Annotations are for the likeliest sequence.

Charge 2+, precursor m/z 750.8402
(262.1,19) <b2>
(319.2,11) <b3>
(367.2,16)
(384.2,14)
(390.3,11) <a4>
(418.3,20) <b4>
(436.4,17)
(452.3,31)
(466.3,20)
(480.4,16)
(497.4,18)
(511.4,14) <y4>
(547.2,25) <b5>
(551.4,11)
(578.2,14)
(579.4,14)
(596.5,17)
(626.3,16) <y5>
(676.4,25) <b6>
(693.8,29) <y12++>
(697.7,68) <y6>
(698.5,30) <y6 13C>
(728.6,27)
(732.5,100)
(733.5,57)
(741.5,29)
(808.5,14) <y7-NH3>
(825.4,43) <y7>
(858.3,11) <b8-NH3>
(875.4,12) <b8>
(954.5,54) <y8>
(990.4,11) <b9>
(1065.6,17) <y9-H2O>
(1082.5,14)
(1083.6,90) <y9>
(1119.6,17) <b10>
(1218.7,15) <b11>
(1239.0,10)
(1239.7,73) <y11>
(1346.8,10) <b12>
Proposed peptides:
- NM(+15.99)GVEEQADEVQK(+8.01) | firm
Mods: oxidation on M2 and a heavy SILAC label on K13 | Monoisotopic mass: 1499.6653 Da | Error: +0.3 ppm | Cleavages seen: 12 of 12 | From protein: Inosine-5'-monophosphate dehydrogenase (guaB, P65169) | Protein positions: 75-87 | Taxon: Staphylococcus aureus | Precursor neutral mass: 1499.666 Da

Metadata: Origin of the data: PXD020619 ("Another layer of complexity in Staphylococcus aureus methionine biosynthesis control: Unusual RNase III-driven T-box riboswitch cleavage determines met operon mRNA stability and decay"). Organism of origin: Staphylococcus aureus subsp. aureus str. Newman. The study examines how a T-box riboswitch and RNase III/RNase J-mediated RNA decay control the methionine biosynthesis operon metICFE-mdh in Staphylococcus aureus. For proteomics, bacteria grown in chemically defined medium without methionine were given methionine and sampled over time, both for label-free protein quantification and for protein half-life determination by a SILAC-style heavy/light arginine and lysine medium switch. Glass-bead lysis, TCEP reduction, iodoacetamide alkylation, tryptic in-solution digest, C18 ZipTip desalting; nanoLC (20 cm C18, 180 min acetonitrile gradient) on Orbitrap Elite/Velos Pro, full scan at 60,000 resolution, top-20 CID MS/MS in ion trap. Proteins were digested with trypsin. Fragment masses are of low resolution, good to about 0.5 m/z.